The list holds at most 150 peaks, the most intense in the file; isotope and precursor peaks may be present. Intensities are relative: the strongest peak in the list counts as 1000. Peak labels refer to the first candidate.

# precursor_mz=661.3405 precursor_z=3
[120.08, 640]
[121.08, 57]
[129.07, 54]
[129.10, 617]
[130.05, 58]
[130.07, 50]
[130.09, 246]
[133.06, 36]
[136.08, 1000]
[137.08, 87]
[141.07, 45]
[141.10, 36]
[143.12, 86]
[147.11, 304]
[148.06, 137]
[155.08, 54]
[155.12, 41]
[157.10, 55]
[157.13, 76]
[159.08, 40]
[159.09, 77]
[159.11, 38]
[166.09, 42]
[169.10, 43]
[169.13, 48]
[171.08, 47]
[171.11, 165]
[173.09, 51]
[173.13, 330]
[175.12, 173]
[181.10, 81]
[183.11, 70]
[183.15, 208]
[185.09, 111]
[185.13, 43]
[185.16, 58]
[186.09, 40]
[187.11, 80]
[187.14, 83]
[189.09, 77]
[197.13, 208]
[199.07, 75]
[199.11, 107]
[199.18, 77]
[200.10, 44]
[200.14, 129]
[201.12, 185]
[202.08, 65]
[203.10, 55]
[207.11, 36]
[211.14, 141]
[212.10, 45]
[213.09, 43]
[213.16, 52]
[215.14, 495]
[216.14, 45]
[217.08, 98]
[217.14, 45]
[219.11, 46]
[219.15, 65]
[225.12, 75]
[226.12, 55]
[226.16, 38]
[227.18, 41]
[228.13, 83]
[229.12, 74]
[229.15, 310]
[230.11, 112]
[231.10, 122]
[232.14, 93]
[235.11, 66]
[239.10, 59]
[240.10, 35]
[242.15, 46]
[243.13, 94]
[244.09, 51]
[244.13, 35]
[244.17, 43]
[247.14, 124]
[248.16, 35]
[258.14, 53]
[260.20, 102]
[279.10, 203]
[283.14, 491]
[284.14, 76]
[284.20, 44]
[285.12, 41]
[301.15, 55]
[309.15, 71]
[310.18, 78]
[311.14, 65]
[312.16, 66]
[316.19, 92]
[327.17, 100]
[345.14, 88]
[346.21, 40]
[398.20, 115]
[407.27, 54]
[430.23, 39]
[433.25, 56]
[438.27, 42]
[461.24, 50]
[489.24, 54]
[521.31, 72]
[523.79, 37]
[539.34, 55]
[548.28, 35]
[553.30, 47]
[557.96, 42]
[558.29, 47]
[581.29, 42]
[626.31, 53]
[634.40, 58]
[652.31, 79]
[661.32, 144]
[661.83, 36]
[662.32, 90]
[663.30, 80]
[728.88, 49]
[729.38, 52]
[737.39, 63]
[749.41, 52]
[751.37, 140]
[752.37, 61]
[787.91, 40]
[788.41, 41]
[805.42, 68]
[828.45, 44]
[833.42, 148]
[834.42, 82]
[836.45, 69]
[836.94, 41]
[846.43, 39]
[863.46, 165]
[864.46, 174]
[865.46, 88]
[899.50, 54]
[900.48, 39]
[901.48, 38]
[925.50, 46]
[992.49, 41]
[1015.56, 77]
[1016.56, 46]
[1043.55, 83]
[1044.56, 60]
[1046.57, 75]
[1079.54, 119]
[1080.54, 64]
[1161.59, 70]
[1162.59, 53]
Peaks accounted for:
147.11: y1
310.18: y2
438.27: y3
553.30: y4
828.45: y6
899.50: y7
1046.57: y8
523.79: y8²⁺
1161.59: y9
737.39: y12²⁺
787.91: y13²⁺
836.45: y14²⁺
557.96: y14³⁺
311.14: b2
129.10: y1-H2O
130.09: y1-NH3
728.88: y12-NH3²⁺
283.14: a2
301.15: internal TQA
309.15: internal PTQ-H2O
327.17: internal PTQ
398.20: internal PTQA
626.31: internal PTQALN[+0.9840]
120.08: imm(F)
136.08: imm(Y)
121.08: imm(F)+i
137.08: imm(Y)+i
284.14: a2+i
558.29: y14³⁺+i
729.38: y12-NH3²⁺+i
788.41: y13²⁺+i
1162.59: y9+i
ID: YFPTQALN[+0.9840]FAFKDKYK (0.85)
Chemical formula: C97H136N20O25; Error: +0.6 ppm; Explained intensity: 34%; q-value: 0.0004; Observed mass: 1981.000 Da

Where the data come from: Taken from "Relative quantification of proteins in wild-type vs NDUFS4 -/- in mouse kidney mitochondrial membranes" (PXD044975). In terms of species, the sample is from Mus musculus. The sample: material: kidney mitochondrial membranes; genotype: wild type; health: healthy; time: age 4-5 weeks. Protein digestion was performed with trypsin. The peptide ions were fragmented by HCD; the mass spectrometer was Q Exactive HF.